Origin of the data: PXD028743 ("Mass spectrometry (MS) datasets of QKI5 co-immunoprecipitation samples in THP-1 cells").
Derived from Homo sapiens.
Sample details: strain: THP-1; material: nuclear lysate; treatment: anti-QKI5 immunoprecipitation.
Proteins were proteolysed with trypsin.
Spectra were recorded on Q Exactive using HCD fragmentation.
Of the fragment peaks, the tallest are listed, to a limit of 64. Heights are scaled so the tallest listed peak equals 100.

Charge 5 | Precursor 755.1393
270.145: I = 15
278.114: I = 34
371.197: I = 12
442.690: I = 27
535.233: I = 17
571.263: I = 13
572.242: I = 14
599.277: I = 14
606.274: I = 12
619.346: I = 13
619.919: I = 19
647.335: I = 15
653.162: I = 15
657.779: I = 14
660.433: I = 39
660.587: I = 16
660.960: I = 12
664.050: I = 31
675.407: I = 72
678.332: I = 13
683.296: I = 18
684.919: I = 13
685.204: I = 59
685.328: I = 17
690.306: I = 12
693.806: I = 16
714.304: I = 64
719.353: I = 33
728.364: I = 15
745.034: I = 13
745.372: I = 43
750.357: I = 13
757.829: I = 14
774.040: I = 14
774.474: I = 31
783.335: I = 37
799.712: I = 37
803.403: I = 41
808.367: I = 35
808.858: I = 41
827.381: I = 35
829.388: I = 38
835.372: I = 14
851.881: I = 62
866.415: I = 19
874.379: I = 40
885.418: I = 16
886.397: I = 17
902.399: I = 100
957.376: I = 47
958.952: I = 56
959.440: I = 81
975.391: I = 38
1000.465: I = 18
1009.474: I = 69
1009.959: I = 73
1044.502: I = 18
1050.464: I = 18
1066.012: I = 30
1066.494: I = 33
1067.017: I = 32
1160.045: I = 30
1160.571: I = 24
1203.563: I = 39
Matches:
#1 TPQNSADC(+57.02)TYNLSSTLTLTSTQYNSHK(+58.01)EYTC(+57.02)K: less likely
Measured neutral mass: 3770.660 Da
Marked peaks: [(571.263, "y4"), (886.397, "y6"), (808.858, "y12++"), (959.440, "y15++"), (1009.959, "y16++"), (1066.494, "y17++"), (745.034, "y18+++"), (774.040, "y19+++"), (599.277, "b6"), (714.304, "b7"), (975.391, "b9"), (957.376, "b9-H2O")]